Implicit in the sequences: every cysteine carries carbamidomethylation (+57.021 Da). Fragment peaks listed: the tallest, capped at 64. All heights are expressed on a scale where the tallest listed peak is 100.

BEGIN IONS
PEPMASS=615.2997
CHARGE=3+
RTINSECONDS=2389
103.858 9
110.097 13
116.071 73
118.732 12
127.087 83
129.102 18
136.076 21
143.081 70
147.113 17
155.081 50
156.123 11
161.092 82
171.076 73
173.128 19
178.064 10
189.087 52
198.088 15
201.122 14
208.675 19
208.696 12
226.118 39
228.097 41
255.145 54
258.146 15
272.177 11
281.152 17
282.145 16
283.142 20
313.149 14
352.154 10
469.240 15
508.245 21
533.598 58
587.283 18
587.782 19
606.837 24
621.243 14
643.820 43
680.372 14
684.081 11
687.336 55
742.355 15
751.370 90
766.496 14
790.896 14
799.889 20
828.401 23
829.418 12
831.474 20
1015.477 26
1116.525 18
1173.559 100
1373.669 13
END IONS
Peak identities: 281.152 = y2 | 680.372 = y5 | 1015.477 = y8 | 508.245 = y8 2+ | 1116.525 = y9 | 1173.559 = y10 | 587.283 = y10 2+ | 643.820 = y11 2+ | 1373.669 = y12 | 687.336 = y12 2+ | 751.370 = y14 2+ | 799.889 = y15 2+ | 533.598 = y15 3+ | 828.401 = y16 2+ | 189.087 = b2 | 829.418 = b10 | 742.355 = y14-H2O 2+ | 790.896 = y15-H2O 2+ | 171.076 = b2-H2O | 228.097 = b3-H2O | 161.092 = a2 | 127.087 = internal GP-CO | 155.081 = internal GP | 173.128 = internal SL-CO | 201.122 = internal SL | 226.118 = internal PGA | 258.146 = internal SLG | 283.142 = internal GPGA | 313.149 = internal TGPG | 136.076 = imm(Y) | 587.782 = y10 2+ M+1
Candidate peptides:
1) STGPGASLGTGYDRKDYV, probability 99%
Molecular formula: C79H122N22O29 | Calculated mass: 1842.8748 Da | Precursor mass error: +1.3 ppm | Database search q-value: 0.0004 | Protein's organism: Homo sapiens | Measured neutral mass: 1842.877 Da | Order not shown by the fragments: S1-T2, G5-A6, G11-D13, R14-D16, Y17-V18

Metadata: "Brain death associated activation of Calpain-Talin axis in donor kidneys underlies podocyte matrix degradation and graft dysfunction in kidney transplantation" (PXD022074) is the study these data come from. Organism: Homo sapiens. Experimental condition: run type: fraction series; material: kidney cortex biopsy, pooled; fraction: gel slice 21. The protease here was trypsin. Measurements were performed with Q Exactive HF as the instrument.